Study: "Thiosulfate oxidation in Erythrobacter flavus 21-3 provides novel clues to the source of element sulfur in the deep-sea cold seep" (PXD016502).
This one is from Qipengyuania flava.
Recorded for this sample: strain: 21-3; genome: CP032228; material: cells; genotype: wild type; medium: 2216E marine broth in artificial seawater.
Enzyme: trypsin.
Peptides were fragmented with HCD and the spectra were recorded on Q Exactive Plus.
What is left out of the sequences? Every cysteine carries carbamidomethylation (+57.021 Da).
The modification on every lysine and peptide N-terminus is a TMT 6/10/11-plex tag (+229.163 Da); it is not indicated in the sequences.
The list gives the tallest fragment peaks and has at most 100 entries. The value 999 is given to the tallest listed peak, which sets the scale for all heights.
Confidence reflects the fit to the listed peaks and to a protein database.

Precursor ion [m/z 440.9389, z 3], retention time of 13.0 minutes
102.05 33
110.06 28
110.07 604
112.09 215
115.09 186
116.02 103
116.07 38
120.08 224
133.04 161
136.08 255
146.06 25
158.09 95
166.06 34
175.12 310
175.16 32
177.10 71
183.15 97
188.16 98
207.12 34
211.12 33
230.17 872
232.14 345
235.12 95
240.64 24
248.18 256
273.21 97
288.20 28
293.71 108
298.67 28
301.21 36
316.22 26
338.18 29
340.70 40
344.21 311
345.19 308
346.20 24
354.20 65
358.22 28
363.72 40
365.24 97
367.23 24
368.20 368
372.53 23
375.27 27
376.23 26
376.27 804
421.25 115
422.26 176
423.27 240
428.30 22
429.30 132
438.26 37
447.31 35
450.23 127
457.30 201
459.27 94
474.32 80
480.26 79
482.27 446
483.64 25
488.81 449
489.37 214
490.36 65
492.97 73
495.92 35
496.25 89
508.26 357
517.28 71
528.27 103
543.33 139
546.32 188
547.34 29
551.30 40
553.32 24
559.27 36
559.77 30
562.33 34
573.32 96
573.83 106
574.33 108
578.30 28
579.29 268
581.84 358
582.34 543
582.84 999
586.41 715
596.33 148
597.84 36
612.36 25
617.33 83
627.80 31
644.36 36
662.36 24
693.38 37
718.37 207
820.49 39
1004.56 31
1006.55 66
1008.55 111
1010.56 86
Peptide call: DYARPLK
Match confidence: probable, 90%
Could also be: none
PTMs: only the fixed ones
Molecular formula: C55[13C]8H103N13[15N]2O15
Monoisotopic mass: 1319.7967 Da
Precursor error: -1.4 ppm
Bond coverage: 5 of 6
Ion assignments: 376.27 = y1; 586.41 = y3; 293.71 = y3²⁺; 488.81 = y6²⁺; 345.19 = b1; 508.26 = b2; 579.29 = b3; 368.20 = b4²⁺; 718.37 = b4-NH3; 480.26 = a2; 551.30 = a3; 112.09 = imm(R-NH3); 136.08 = imm(Y); 230.17 = intact tag